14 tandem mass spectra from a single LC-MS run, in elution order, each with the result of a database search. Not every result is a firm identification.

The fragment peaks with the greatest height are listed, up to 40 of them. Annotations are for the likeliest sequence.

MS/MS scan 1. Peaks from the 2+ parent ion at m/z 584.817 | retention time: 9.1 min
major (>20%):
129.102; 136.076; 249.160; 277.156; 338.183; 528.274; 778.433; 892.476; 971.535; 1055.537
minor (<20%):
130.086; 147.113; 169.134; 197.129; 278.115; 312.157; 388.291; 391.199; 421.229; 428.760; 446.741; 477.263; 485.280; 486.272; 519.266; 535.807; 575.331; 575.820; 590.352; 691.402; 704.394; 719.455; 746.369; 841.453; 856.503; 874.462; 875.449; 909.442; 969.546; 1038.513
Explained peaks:
* 147.113 = y1
* 388.291 = y3
* 590.352 = y5
* 691.402 = y6
* 778.433 = y7
* 892.476 = y8
* 446.741 = y8++
* 1055.537 = y9
* 528.274 = y9++
* 277.156 = b2
* 391.199 = b3
* 909.442 = b8
* 129.102 = y1-H2O
* 130.086 = y1-NH3
* 874.462 = y8-H2O
* 875.449 = y8-NH3
* 1038.513 = y9-NH3
* 519.266 = y9-H2O++
* 249.160 = a2
* 278.115 = internal YN
* 136.076 = imm Y
Candidates, best first:
#1 IYNSTSDKIK (99%)
Mods: none
Share of listed intensity explained: 69%
Backbone bonds with an ion: 8 of 9
Residues the ladder does not order: S6-D7

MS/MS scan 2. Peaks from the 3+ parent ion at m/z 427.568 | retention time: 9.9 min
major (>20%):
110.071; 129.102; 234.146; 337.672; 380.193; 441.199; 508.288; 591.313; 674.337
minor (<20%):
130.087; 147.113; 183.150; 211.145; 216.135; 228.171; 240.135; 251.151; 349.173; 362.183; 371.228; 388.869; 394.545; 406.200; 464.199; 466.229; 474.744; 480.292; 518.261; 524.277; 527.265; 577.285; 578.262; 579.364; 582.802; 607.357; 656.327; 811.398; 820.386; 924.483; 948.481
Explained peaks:
* 147.113 = y1
* 234.146 = y2
* 349.173 = y3
* 464.199 = y4
* 577.285 = y5
* 674.337 = y6
* 337.672 = y6++
* 811.398 = y7
* 406.200 = y7++
* 924.483 = y8
* 527.265 = y9++
* 591.313 = y10++
* 394.545 = y10+++
* 228.171 = b2
* 607.357 = b5
* 524.277 = b9++
* 129.102 = y1-H2O
* 130.087 = y1-NH3
* 216.135 = y2-H2O
* 656.327 = y6-H2O
* 518.261 = y9-H2O++
* 582.802 = y10-NH3++
* 211.145 = b2-NH3
* 579.364 = a5
* 251.151 = internal IH
* 362.183 = internal EIH-H2O
* 371.228 = internal KEI
* 380.193 = internal EIH
* 441.199 = internal PLDD
* 508.288 = internal KEIH
* 110.071 = imm H
Candidates, best first:
#1 VKEIHPLDDSK (99%)
Mods: none
Share of listed intensity explained: 89%
Backbone bonds with an ion: 10 of 10
Residues the ladder does not order: none

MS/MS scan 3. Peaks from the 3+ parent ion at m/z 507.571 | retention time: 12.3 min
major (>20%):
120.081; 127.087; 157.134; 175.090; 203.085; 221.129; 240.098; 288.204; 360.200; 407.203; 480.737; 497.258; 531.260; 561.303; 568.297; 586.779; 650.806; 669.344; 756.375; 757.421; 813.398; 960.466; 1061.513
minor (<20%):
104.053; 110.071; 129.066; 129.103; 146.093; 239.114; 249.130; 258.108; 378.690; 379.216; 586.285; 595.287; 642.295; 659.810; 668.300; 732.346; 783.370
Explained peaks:
* 360.200 = y4
* 497.258 = y5
* 249.130 = y5++
* 568.297 = y6
* 669.344 = y7
* 756.375 = y8
* 378.690 = y8++
* 813.398 = y9
* 407.203 = y9++
* 960.466 = y10
* 480.737 = y10++
* 1061.513 = y11
* 531.260 = y11++
* 595.287 = y12++
* 659.810 = y13++
* 203.085 = b2
* 586.285 = y12-H2O++
* 586.779 = y12-NH3++
* 650.806 = y13-H2O++
* 175.090 = a2
* 129.066 = internal GA
* 240.098 = internal EQ-H2O
* 258.108 = internal EQ
* 104.053 = imm M
* 110.071 = imm H
* 120.081 = imm F
Candidates, best first:
#1 AMEQTFGSTAHGAGR (99%)
Mods: none
Share of listed intensity explained: 67%
Backbone bonds with an ion: 10 of 14
Residues the ladder does not order: A1-M2, G12-R15

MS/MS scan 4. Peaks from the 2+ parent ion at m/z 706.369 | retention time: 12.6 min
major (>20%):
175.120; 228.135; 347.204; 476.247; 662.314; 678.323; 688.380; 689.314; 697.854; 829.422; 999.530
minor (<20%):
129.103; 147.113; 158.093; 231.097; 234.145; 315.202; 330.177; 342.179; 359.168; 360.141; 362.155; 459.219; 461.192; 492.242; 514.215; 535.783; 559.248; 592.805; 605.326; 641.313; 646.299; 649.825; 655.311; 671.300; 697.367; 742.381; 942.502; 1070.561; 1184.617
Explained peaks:
* 147.113 = y1
* 234.145 = y2
* 492.242 = y5
* 605.326 = y6
* 742.381 = y7
* 829.422 = y8
* 942.502 = y9
* 999.530 = y10
* 1070.561 = y11
* 535.783 = y11++
* 592.805 = y12++
* 649.825 = y13++
* 228.135 = b2
* 342.179 = b3
* 129.103 = y1-H2O
* 330.177 = y3-H2O
* 641.313 = y13-NH3++
* 697.367 = prec-H2O++
* 697.854 = prec-NH3++
Candidates, best first:
#1 LNNAGLSHLSGNSK (99%)
Mods: none
Share of listed intensity explained: 38%
Backbone bonds with an ion: 11 of 13
Residues the ladder does not order: S10-N12

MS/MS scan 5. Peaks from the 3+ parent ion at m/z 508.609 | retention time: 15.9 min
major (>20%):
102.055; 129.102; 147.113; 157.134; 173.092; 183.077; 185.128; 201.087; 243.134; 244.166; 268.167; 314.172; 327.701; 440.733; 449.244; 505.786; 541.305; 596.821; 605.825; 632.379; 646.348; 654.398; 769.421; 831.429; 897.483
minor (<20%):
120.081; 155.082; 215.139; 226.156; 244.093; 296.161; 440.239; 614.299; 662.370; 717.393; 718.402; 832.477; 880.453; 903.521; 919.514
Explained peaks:
* 147.113 = y1
* 244.166 = y2
* 654.398 = y6
* 327.701 = y6++
* 769.421 = y7
* 897.483 = y8
* 449.244 = y8++
* 505.786 = y9++
* 541.305 = y10++
* 605.825 = y11++
* 662.370 = y12++
* 201.087 = b2
* 314.172 = b3
* 129.102 = y1-H2O
* 226.156 = y2-H2O
* 880.453 = y8-NH3
* 440.239 = y8-H2O++
* 440.733 = y8-NH3++
* 596.821 = y11-H2O++
* 183.077 = b2-H2O
* 296.161 = b3-H2O
* 102.055 = a1
* 173.092 = a2
* 157.134 = internal AI-CO
* 185.128 = internal AI
* 215.139 = internal IE-CO
* 243.134 = internal IE
* 244.093 = internal QD
Candidates, best first:
#1 EAIEALQDPKNAPK (99%)
Mods: none
Share of listed intensity explained: 80%
Backbone bonds with an ion: 9 of 13
Residues the ladder does not order: E1-A2, P9-A12

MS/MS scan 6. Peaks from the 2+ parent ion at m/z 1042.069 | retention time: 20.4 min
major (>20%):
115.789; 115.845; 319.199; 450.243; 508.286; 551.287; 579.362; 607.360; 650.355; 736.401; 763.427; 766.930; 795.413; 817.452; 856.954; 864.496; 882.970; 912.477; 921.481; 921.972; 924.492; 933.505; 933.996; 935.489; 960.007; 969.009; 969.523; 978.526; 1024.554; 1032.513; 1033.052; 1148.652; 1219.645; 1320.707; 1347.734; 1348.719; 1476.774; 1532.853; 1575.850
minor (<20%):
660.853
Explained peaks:
* 319.199 = y3
* 450.243 = y4
* 551.287 = y5
* 650.355 = y6
* 763.427 = y7
* 935.489 = y9
* 1219.645 = y12
* 1347.734 = y13
* 1476.774 = y14
* 1575.850 = y15
* 856.954 = y16++
* 921.481 = y17++
* 508.286 = b4
* 607.360 = b5
* 736.401 = b6
* 864.496 = b7
* 1148.652 = b10
* 1320.707 = b12
* 660.853 = b12++
* 1532.853 = b14
* 766.930 = b14++
* 817.452 = b15++
* 882.970 = b16++
* 933.505 = b17++
* 969.009 = b18++
* 912.477 = y17-H2O++
* 924.492 = b17-H2O++
* 960.007 = b18-H2O++
* 579.362 = a5
* 1033.052 = prec-H2O++
Candidates, best first:
#1 LKEHVEKGNLGDIVTMTAK (99%)
Mods: none
Share of listed intensity explained: 78%
Backbone bonds with an ion: 14 of 18
Residues the ladder does not order: L1-K2, G8-L10, G11-D12

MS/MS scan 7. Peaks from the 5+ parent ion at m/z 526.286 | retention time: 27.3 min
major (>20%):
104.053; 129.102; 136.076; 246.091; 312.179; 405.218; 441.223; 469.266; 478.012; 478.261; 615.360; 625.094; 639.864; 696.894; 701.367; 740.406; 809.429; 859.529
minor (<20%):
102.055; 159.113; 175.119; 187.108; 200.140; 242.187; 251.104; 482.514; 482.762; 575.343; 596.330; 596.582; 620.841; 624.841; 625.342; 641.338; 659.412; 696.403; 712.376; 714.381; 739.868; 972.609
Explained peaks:
* 175.119 = y1
* 312.179 = y2
* 441.223 = y3
* 641.338 = y5
* 712.376 = y6
* 809.429 = y7
* 405.218 = y7++
* 469.266 = y8++
* 575.343 = y10++
* 639.864 = y11++
* 696.403 = y12++
* 714.381 = y18+++
* 246.091 = b2
* 701.367 = b6
* 739.868 = b12++
* 242.187 = internal LK
* 102.055 = imm E
* 104.053 = imm M
* 136.076 = imm Y
Candidates, best first:
#1 MNLKVDEKDYIEVLKPASIEHR (99%)
Mods: none
Share of listed intensity explained: 53%
Backbone bonds with an ion: 13 of 21
Residues the ladder does not order: M1-N2, L3-K4, V5-D6, E7-Y10, V13-L14, S18-I19

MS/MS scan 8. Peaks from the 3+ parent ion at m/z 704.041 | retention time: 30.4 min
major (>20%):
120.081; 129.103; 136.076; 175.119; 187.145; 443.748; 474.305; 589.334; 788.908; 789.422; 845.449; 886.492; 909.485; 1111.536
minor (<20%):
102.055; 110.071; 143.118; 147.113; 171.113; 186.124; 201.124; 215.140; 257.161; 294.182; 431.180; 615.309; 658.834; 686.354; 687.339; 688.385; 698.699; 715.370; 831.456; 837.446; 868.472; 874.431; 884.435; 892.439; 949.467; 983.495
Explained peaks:
* 147.113 = y1
* 187.145 = y3++
* 688.385 = y6
* 886.492 = y8
* 443.748 = y8++
* 1111.536 = b9
* 129.103 = y1-H2O
* 868.472 = y8-H2O
* 102.055 = imm E
* 136.076 = imm Y
Candidates, best first:
#1 YGYILKDEEIPTEEGIIK (90%)
Mods: none
Share of listed intensity explained: 38%
Backbone bonds with an ion: 5 of 17
Residues the ladder does not order: Y1-E9, P11-T12, E13-G15

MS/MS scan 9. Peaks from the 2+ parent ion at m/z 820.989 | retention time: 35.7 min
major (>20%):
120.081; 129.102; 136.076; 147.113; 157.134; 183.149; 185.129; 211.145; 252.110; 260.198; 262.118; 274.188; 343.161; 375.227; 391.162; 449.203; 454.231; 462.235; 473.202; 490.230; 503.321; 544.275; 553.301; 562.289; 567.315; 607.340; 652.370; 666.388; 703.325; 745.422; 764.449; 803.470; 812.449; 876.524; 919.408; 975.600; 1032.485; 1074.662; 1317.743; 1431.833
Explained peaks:
* 260.198 = y2
* 375.227 = y3
* 503.321 = y4
* 876.524 = y7
* 975.600 = y8
* 1074.662 = y9
* 1317.743 = y11
* 764.449 = y13++
* 211.145 = b2
* 567.315 = b5
* 666.388 = b6
* 183.149 = a2
* 343.161 = internal NEV
* 454.231 = internal PINE
* 553.301 = internal PINEV
* 652.370 = internal PINEVV
* 136.076 = imm Y
Candidates, best first:
#1 IPINEVVPYIKDKL (99%)
Mods: none
Share of listed intensity explained: 44%
Backbone bonds with an ion: 9 of 13
Residues the ladder does not order: N4-E5, P8-I10, K13-L14

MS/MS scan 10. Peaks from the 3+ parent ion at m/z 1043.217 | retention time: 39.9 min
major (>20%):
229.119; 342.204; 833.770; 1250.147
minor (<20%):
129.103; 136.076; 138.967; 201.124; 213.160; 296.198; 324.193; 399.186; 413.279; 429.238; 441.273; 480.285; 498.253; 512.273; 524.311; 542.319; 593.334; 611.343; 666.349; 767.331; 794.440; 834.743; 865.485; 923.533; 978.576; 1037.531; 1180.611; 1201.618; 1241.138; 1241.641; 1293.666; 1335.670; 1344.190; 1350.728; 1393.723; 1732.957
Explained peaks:
* 480.285 = y4
* 666.349 = y6
* 794.440 = y7
* 865.485 = y8
* 978.576 = y9
* 1180.611 = y11
* 1350.728 = y13
* 1732.957 = y17
* 1201.618 = y24++
* 1250.147 = y25++
* 1293.666 = y26++
* 1344.190 = y27++
* 1393.723 = y28++
* 229.119 = b2
* 342.204 = b3
* 441.273 = b4
* 542.319 = b5
* 129.103 = y1-H2O
* 1241.138 = y25-H2O++
* 1241.641 = y25-NH3++
* 1335.670 = y27-NH3++
* 324.193 = b3-H2O
* 524.311 = b5-H2O
* 611.343 = b6-H2O
* 201.124 = a2
* 413.279 = a4
* 1037.531 = prec-NH3+++
* 213.160 = internal VI
* 136.076 = imm Y
Candidates, best first:
#1 EVIVTSPPNGTEGNPATLVASDIAKADGIYK (90%)
Mods: none
Share of listed intensity explained: 78%
Backbone bonds with an ion: 14 of 30
Residues the ladder does not order: E1-V2, P8-N14, P15-L18, V19-A20, S21-D22, A26-D27, G28-K31

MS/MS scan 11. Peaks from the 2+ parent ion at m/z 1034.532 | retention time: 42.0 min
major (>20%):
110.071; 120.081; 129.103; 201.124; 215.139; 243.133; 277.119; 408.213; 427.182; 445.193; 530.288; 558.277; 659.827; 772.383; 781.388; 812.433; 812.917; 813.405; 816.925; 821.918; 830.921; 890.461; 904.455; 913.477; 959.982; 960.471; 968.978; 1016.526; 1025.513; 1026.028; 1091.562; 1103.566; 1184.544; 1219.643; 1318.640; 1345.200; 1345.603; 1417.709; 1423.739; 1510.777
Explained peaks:
* 408.213 = y3
* 1091.562 = y10
* 1219.643 = y11
* 1423.739 = y13
* 1510.777 = y14
* 812.433 = y15++
* 243.133 = b2
* 445.193 = b4
* 558.277 = b5
* 1318.640 = b12
* 659.827 = b12++
* 1417.709 = b13
* 781.388 = b15++
* 830.921 = b16++
* 904.455 = b17++
* 968.978 = b18++
* 427.182 = b4-H2O
* 960.471 = b9-NH3
* 772.383 = b15-H2O++
* 821.918 = b16-H2O++
* 959.982 = b18-H2O++
* 215.139 = a2
* 1025.513 = prec-H2O++
* 201.124 = internal LS
* 277.119 = internal FE
* 110.071 = imm H
* 120.081 = imm F
Candidates, best first:
#1 ELSDISGFKFGHVGSVFEI (99%)
Mods: none
Share of listed intensity explained: 71%
Backbone bonds with an ion: 12 of 18
Residues the ladder does not order: E1-L2, S3-D4, G7-F8, F10-H12, G14-S15

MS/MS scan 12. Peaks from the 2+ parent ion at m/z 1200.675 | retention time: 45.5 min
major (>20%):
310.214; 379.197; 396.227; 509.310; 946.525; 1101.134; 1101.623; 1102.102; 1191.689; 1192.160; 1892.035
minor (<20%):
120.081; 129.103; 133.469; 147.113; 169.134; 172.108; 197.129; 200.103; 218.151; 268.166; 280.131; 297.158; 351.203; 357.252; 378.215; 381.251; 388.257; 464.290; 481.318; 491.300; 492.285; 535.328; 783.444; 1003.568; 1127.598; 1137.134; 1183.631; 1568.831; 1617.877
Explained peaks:
* 147.113 = y1
* 218.151 = y2
* 388.257 = y4
* 535.328 = y5
* 783.444 = y7
* 1568.831 = y14
* 1892.035 = y17
* 946.525 = y17++
* 1101.134 = y20++
* 200.103 = b2
* 297.158 = b3
* 396.227 = b4
* 509.310 = b5
* 129.103 = y1-H2O
* 280.131 = b3-NH3
* 378.215 = b4-H2O
* 379.197 = b4-NH3
* 491.300 = b5-H2O
* 492.285 = b5-NH3
* 1101.623 = b11-NH3
* 172.108 = a2
* 481.318 = a5
* 1192.160 = prec-NH3++
* 169.134 = internal PV-CO
* 197.129 = internal PV
* 268.166 = internal APV
* 310.214 = internal PVI
* 381.251 = internal APVI
* 120.081 = imm F
Candidates, best first:
#1 QAPVIPLITGQRVEDTFFGLAK (90%)
Mods: none
Share of listed intensity explained: 83%
Backbone bonds with an ion: 10 of 21
Residues the ladder does not order: Q1-A2, P6-I8, T9-D15, T16-F17, G19-L20

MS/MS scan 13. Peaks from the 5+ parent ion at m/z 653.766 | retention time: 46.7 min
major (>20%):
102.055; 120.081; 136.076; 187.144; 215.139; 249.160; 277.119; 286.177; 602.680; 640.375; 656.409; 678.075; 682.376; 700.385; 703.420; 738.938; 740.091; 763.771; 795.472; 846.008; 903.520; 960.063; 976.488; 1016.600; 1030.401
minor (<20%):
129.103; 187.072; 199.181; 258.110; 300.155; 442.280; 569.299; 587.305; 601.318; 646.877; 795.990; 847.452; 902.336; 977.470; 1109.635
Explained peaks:
* 646.877 = y12++
* 703.420 = y13++
* 738.938 = y14++
* 795.472 = y15++
* 846.008 = y16++
* 903.520 = y17++
* 602.680 = y17+++
* 960.063 = y18++
* 640.375 = y18+++
* 1016.600 = y19++
* 678.075 = y19+++
* 1109.635 = y21++
* 740.091 = y21+++
* 763.771 = y22+++
* 215.139 = b2
* 286.177 = b3
* 601.318 = b6
* 700.385 = b7
* 847.452 = b8
* 682.376 = b7-H2O
* 187.144 = a2
* 187.072 = internal GE
* 258.110 = internal EAG
* 277.119 = internal FE
* 300.155 = internal GEI
* 102.055 = imm E
* 120.081 = imm F
Candidates, best first:
#1 TLAISDVFEAGEIIDTLAITKGKGFQGSVKR (99%)
Mods: none
Share of listed intensity explained: 81%
Backbone bonds with an ion: 15 of 30
Residues the ladder does not order: T1-L2, I4-D6, G11-E12, T20-R31

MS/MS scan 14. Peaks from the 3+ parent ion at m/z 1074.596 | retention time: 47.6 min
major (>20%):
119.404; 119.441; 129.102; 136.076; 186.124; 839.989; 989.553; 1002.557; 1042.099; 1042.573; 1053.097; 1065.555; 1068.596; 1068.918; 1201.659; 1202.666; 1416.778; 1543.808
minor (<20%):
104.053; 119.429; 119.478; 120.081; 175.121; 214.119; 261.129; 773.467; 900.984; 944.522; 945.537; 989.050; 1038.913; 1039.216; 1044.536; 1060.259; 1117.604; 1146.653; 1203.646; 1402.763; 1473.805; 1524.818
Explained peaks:
* 175.121 = y1
* 773.467 = y6
* 839.989 = y14++
* 1053.097 = y18++
* 944.522 = y24+++
* 1117.604 = b9
* 1543.808 = b13
* 945.537 = y16-NH3++
* 1524.818 = y26-NH3++
* 1068.596 = prec-H2O+++
* 1068.918 = prec-NH3+++
* 136.076 = imm Y
Candidates, best first:
#1 RYAILIEEEPTLDHVLSLNIESILERR (60%)

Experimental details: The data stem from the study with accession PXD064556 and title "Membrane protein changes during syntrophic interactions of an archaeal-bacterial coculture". Species in the dataset: Nitratidesulfovibrio vulgaris str. Hildenborough and Methanococcus maripaludis S2. Stationary-phase cells pelleted, washed, sonicated in Tris; 100 µg protein reduced, alkylated and trypsin-digested by protein aggregation capture; peptides analysed by EASY nanoLC1000 with Orbitrap Exploris 480 MS/MS, label-free. Sample conditions: treatment: monoculture; material: whole cells; medium: CCMA medium, anaerobic, 37 °C; time: stationary phase. Proteins were subjected to digestion with trypsin. The instrument was Orbitrap Exploris 480, and the fragmentation method was HCD.